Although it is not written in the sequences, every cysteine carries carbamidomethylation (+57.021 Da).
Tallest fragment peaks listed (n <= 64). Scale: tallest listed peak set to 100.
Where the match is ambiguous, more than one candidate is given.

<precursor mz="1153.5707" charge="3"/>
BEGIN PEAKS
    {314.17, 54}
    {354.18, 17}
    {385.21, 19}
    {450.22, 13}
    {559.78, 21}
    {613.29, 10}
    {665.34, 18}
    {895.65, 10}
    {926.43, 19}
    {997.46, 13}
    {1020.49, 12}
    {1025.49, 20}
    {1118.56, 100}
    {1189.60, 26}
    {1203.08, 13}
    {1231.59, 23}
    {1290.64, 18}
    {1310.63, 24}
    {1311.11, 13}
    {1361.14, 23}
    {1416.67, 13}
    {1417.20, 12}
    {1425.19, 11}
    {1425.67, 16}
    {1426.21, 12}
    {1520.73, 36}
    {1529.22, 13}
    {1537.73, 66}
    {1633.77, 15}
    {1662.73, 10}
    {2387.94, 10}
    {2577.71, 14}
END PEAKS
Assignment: AEIAPQQTSAGGAQATNTGAITETAPGEAVSKSESK
How sure: probable, 90%
Not ruled out: none in contention
Formula: C142H236N42O58
Monoisotopic mass: 3457.6809 Da
Mass error: +2.7 ppm
Bond coverage: 13 of 35
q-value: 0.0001
Protein: Eisosome protein 1 (ASPBRDRAFT_45014, A0A1L9UGF9)
Position in protein: 537-572
Organism: Aspergillus brasiliensis
Order not shown by the fragments: A1-I3, P5-Q6, T8-A10, G12-Q14, A15-I21, T22-E23, P26-V30, S31-K32, S33-K36
Interpreted peaks:
BEGIN PEAKS
    {314.17, 54} b3
    {354.18, 17} int PQQ
    {385.21, 19} b4
    {450.22, 13} y4
    {559.78, 21} y11 2+
    {613.29, 10} int PQQTSA
    {665.34, 18} y6
    {895.65, 10} none
    {926.43, 19} none
    {997.46, 13} none
    {1020.49, 12} none
    {1025.49, 20} none
    {1118.56, 100} y11
    {1189.60, 26} y12
    {1203.08, 13} y25 2+
    {1231.59, 23} y26 2+
    {1290.64, 18} y13
    {1310.63, 24} b14
    {1311.11, 13} none
    {1361.14, 23} y29 2+
    {1416.67, 13} y30-NH3 2+
    {1417.20, 12} none
    {1425.19, 11} y30 2+
    {1425.67, 16} none
    {1426.21, 12} none
    {1520.73, 36} y15
    {1529.22, 13} y32-NH3 2+
    {1537.73, 66} y32 2+
    {1633.77, 15} none
    {1662.73, 10} none
    {2387.94, 10} none
    {2577.71, 14} none
END PEAKS

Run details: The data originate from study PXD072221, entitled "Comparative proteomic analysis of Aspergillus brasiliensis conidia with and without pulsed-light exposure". In terms of species, the sample is from Aspergillus brasiliensis CBS 101740. Recorded for this sample: strain: CBS 101740; material: conidia; treatment: pulsed light; dose: 1.24 J/cm2. Enzymatic digestion was performed using trypsin. Recorded on Q Exactive HF.